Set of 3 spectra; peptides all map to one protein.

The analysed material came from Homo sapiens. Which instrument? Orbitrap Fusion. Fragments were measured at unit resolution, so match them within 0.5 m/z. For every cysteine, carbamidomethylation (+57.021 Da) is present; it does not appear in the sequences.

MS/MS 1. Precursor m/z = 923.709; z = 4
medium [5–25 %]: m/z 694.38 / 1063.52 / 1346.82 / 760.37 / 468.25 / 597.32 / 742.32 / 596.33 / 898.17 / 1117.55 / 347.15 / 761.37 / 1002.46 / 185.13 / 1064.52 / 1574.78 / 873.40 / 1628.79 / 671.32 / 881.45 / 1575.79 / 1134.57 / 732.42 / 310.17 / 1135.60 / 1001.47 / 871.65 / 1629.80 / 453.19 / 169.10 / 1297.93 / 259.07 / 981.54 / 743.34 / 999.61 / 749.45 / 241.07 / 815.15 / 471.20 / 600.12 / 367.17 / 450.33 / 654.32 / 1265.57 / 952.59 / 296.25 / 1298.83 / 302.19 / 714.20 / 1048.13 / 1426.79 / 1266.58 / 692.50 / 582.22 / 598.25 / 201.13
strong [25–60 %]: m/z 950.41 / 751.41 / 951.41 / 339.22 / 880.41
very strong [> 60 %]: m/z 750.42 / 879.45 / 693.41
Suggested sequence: EEETEAAIGAPPTATEGPETK[+8.0142]PVLMALAEGPGAEGPR[+10.0083] (very high)
Identified fragments:
185.13: y1
339.22: y3
468.25: y4
596.33: y6
693.41: y7
347.15: y7^2
750.42: y8
879.45: y9
950.41: y10
1063.52: y11
1134.57: y12
1265.57: y13
1574.78: y16
1048.13: y21^2
1297.93: y26^2
259.07: b2
760.37: b7
873.40: b8
1001.47: b10
450.33: y4-H2O
732.42: y8-H2O
1117.55: y12-NH3
241.07: b2-H2O
471.20: b4-H2O
671.32: b6-H2O
742.32: b7-H2O or y22^3
694.38: y7 M+1
751.41: y8 M+1
880.41: y9 M+1
951.41: y10 M+1
1064.52: y11 M+1
1266.58: y13 M+1
1575.79: y16 M+1

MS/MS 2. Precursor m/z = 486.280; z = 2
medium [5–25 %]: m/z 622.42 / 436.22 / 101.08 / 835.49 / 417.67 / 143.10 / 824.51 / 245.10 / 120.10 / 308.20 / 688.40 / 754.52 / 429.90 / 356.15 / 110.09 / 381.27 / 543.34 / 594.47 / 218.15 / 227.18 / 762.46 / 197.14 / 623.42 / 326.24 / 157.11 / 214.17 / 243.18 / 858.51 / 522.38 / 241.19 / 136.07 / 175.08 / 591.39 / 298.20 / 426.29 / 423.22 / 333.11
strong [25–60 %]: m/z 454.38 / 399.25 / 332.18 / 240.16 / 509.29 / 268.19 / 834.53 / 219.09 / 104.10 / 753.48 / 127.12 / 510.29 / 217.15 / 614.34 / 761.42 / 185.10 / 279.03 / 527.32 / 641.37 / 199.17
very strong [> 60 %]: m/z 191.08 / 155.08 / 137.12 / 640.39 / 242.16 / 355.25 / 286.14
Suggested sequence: M[+15.9949]AILQIMK[+8.0142] (very high)
Identified fragments:
155.08: y1
286.14: y2
399.25: y3
527.32: y4
640.39: y5
753.48: y6
824.51: y7
219.09: b2
332.18: b3
137.12: y1-H2O
268.19: y2-H2O
381.27: y3-H2O
120.10: a1
191.08: a2
104.10: imm M
641.37: y5 M+1
754.52: y6 M+1

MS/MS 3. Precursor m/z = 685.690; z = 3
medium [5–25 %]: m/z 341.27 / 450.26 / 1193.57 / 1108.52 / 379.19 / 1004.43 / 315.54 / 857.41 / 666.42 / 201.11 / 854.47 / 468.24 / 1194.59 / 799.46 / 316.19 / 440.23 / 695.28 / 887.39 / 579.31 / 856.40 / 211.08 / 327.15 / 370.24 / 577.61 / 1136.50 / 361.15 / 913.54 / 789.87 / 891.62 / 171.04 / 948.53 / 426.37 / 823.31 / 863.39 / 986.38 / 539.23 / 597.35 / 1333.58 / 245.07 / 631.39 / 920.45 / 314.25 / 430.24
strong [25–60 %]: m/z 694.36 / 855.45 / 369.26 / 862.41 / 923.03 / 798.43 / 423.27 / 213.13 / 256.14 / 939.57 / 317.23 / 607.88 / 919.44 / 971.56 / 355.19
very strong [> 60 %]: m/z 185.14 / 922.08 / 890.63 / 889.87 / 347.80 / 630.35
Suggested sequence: IVAER[+10.0083]PGTNSTGPAPM[+15.9949]APPR[+10.0083] (very high)
Identified fragments:
185.14: y1
379.19: y3
450.26: y4
694.36: y6
347.80: y6^2
862.41: y8
919.44: y9
922.08: y18^2
971.56: y19^2
213.13: b2
579.31: b5
948.53: b9
1136.50: b11
1193.57: b12
887.39: b18^2
361.15: y3-H2O
256.14: a3
597.35: y5 or b12^2
695.28: y6 M+1
863.39: y8 M+1
920.45: y9 M+1
1194.59: b12 M+1

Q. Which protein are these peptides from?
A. Transcription intermediary factor 1-beta (TRIM28, Q13263).

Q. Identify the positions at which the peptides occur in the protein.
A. MAILQIMK (297-304), IVAERPGTNSTGPAPMAPPR (408-427), EEETEAAIGAPPTATEGPETKPVLMALAEGPGAEGPR (555-591).

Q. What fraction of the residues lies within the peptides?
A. 65 of its 835 residues (8%).